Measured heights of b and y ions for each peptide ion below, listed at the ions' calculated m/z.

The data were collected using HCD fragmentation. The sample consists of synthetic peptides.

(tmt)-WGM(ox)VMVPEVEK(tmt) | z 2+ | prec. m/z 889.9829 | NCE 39
376.276	490	y_1+
416.250	270	b_1+
473.271	150	b_2+
505.318	200	y_2+
604.387	200	y_3+
620.306	90	b_3+
719.375	80	b_4+
733.429	30	y_4+
830.482	999	y_5+
850.415	160	b_5+
929.551	110	y_6+
949.484	80	b_6+
1060.591	100	y_7+
1159.659	40	y_8+
1175.579	20	b_8+

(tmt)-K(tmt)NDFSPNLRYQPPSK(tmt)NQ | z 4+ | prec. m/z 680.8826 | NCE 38
147.076	148	y_1+
261.119	37	y_2+
294.218	111	b_1++
351.239	37	b_2++
408.753	999	b_3++
450.261	185	y_6++
482.287	148	b_4++
510.965	111	b_9+++
525.803	296	b_5++
587.428	37	b_1+
608.005	74	b_11+++
618.377	37	y_3+
631.351	333	b_7++
640.356	74	b_12+++
687.893	111	b_8++
705.409	37	y_4+
802.462	185	y_5+
816.498	74	b_3+
835.962	148	y_12++
847.475	37	b_10++
879.478	111	y_13++
899.515	370	y_6+
911.504	148	b_11++
953.013	222	y_14++
1010.526	37	y_15++

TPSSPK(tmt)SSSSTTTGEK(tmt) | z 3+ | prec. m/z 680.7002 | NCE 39
199.108	360	b_2+
286.140	100	b_3+
373.172	90	b_4+
376.276	420	y_1+
505.318	210	y_2+
562.340	919	y_3+
663.387	829	y_4+
764.435	470	y_5+
785.938	120	y_11++
834.464	999	y_12++
865.483	250	y_6+
877.980	330	y_13++
921.496	589	y_14++
952.515	150	y_7+
1039.547	160	y_8+
1213.611	80	y_10+

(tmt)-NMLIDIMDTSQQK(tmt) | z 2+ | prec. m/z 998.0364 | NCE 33
344.213	410	b_1+
376.276	480	y_1+
475.254	589	b_2+
504.334	130	y_2+
588.338	659	b_3+
701.422	370	b_4+
719.425	90	y_4+
816.449	999	b_5+
820.473	420	y_5+
929.533	110	b_6+
935.500	170	y_6+
1066.540	370	y_7+
1175.600	290	b_8+
1179.624	320	y_8+
1294.651	110	y_9+